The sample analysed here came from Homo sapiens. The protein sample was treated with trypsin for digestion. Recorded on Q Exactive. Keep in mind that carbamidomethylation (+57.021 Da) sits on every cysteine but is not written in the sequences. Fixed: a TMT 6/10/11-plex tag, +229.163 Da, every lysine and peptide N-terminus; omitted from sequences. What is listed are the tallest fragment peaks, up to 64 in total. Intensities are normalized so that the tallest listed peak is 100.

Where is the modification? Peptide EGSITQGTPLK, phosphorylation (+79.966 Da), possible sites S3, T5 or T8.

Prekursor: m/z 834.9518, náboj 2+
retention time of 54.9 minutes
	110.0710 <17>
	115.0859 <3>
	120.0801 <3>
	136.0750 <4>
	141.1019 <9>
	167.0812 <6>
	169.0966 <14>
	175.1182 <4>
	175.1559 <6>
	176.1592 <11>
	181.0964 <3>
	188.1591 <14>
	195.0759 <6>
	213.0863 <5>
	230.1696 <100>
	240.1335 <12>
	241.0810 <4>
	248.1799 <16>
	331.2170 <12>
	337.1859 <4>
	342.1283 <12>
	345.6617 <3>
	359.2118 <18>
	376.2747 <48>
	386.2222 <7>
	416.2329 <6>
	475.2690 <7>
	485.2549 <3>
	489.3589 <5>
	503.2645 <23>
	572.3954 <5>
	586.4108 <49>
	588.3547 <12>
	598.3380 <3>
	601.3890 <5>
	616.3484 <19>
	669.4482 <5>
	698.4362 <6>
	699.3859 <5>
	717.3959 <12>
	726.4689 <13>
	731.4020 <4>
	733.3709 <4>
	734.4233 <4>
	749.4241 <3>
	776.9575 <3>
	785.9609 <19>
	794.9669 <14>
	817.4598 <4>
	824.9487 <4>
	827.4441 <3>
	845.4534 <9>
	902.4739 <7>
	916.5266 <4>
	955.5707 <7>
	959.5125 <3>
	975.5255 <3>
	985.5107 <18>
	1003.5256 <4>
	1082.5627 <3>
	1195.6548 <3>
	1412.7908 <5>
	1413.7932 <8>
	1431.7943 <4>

The site turns out to be T8: EGSITQGT(ph)PLK. T8, not T5, is consistent with b5+ at 717.3959, b6+ at 845.4534 and b7+ at 902.4739. T8, not S3, is consistent with b3+ at 503.2645, b4+ at 616.3484 and b5+ at 717.3959.

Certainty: 99%
Marked peaks:
mz,ion
376.2747,y1+ +K
489.3589,y2+ +L
586.4108,y3+ +P
359.2118,b1+ +E
416.2329,b2+ +G
503.2645,b3+ +S
616.3484,b4+ +I
717.3959,b5+ +T
845.4534,b6+ +Q
902.4739,b7+ +G
669.4482,y4-H3PO4+
726.4689,y5-H3PO4+
955.5707,y7-H3PO4+
485.2549,b3-H2O+
598.3380,b4-H2O+
699.3859,b5-H2O+
827.4441,b6-H2O+
985.5107,b8-H3PO4+
1082.5627,b9-H3PO4+
1195.6548,b10-H3PO4+
331.2170,a1+
475.2690,a3+
588.3547,a4+
817.4598,a6+
785.9609,p-H3PO4++
230.1696,tag ion